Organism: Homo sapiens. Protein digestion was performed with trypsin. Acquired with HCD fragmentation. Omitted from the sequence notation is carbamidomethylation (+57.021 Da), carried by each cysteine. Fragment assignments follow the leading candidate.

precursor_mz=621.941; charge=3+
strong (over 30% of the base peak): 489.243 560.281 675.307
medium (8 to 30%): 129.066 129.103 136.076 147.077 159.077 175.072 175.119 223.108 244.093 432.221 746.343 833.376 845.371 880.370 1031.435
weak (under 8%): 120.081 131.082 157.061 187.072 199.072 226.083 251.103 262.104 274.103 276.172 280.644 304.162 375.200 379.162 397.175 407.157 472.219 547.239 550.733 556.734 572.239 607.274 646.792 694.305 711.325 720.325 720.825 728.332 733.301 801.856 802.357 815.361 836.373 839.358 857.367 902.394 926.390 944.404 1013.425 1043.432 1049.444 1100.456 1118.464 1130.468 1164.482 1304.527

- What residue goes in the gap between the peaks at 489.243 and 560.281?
  The interval measures 71.038 and matches alanine (A), residue mass 71.037.

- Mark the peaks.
  - 175.119: y1 +R
- 304.162: y2 +Q[Deamidated]
- 375.200: y3 +A
- 432.221: y4 +G
- 489.243: y5 +G
- 560.281: y6 +A
- 280.644: y6++
- 675.307: y7 +D
- 746.343: y8 +A
- 833.376: y9 +S
- 1049.444: y11 +SE
- 1164.482: y12 +D
- 646.792: y13++ +K
- 720.325: y14++ +F
- 801.856: y15++ +Y
- 845.371: y16++ +S
- 175.072: b2 +SS
- 262.104: b3 +S
- 572.239: b5 +YF
- 815.361: b7 +KD
- 902.394: b8 +S
- 1031.435: b9 +E
- 1118.464: b10 +S
- 1304.527: b12 +AD
- 472.219: y5-NH3
- 728.332: y8-H2O
- 944.404: y10-H2O
- 711.325: y14-H2O++
- 836.373: y16-H2O++
- 880.370: y17-NH3++
- 157.061: b2-H2O
- 244.093: b3-H2O
- 407.157: b4-H2O
- 1013.425: b9-H2O
- 1100.456: b10-H2O
- 550.733: b10-H2O++
- 147.077: a2
- 129.066: internal AG
- 131.082: internal SA-CO
- 159.077: internal SA
- 187.072: internal AD
- 223.108: internal SY-CO
- 251.103: internal SY
- 274.103: internal SAD
- 276.172: internal FK
- 120.081: Imm-F
- 136.076: Imm-Y
- 720.825: y14++ isotope
- 802.357: y15++ isotope

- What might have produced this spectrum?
  SSSYFKDSESADAGGAQ[Deamidated]R (very strong)

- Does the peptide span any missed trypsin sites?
  1: after K6.

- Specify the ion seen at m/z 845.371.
  The identity of the m/z 845.371 peak is y16++: the last 16 residues (SYFKDSESADAGGAQR), charge 2+.